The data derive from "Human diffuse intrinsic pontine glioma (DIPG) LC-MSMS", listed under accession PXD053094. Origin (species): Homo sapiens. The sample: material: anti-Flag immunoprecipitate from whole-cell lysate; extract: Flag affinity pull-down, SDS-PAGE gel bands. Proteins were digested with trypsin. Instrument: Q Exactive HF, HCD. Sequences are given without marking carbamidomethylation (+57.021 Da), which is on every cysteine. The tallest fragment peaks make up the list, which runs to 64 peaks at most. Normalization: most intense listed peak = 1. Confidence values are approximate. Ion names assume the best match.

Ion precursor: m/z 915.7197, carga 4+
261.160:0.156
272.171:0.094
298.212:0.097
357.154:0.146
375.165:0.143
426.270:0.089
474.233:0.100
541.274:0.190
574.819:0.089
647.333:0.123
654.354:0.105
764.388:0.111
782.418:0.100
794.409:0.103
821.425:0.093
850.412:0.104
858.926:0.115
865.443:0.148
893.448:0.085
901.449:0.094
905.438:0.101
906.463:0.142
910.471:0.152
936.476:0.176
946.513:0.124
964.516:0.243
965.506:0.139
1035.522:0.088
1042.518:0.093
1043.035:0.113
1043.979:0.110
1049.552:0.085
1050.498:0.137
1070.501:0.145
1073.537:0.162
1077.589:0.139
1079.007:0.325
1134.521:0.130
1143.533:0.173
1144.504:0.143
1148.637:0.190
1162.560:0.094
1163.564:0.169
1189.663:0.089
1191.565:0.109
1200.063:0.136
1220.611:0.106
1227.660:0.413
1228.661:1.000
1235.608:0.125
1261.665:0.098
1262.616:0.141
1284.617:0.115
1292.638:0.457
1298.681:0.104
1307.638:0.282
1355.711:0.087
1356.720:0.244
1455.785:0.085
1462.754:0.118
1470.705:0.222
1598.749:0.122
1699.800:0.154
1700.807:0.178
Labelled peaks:
m/z 541.274: y(4)+
m/z 654.354: y(5)+
m/z 782.418: y(6)+
m/z 910.471: y(7)+
m/z 1073.537: y(8)+
m/z 1220.611: y(9)+
m/z 1307.638: y(10)+
m/z 1470.705: y(11)+
m/z 1598.749: y(12)+
m/z 1699.800: y(13)+
m/z 850.412: y(13)++
m/z 1050.498: y(17)++
m/z 1079.007: y(18)++
m/z 1143.533: y(19)++
m/z 1200.063: y(20)++
m/z 261.160: b(2)+
m/z 647.333: b(6)+
m/z 794.409: b(7)+
m/z 964.516: b(9)+
m/z 1077.589: b(10)+
m/z 1148.637: b(11)+
m/z 893.448: y(7)-NH3+
m/z 905.438: y(14)-H2O++
m/z 1070.501: y(18)-NH3++
m/z 1134.521: y(19)-H2O++
m/z 1191.565: y(20)-NH3++
m/z 946.513: b(9)-H2O+
m/z 298.212: IAL internal
m/z 1700.807: y(13)+ M+1
Proposed sequence: IFSEGIFLGIALLEGGNTQTQYSFYQQLHEQK
Confidence: 99%
Next best: none
Molecular formula: C168H251N41O51 | Precursor error: +5.2 ppm | Explained intensity: 44% | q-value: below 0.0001 | Protein match: Inositol 1,4,5-trisphosphate-gated calcium channel ITPR2 (ITPR2, Q14571) | Location: 1770-1801 | Organism: Homo sapiens | Neutral mass: 3658.850 Da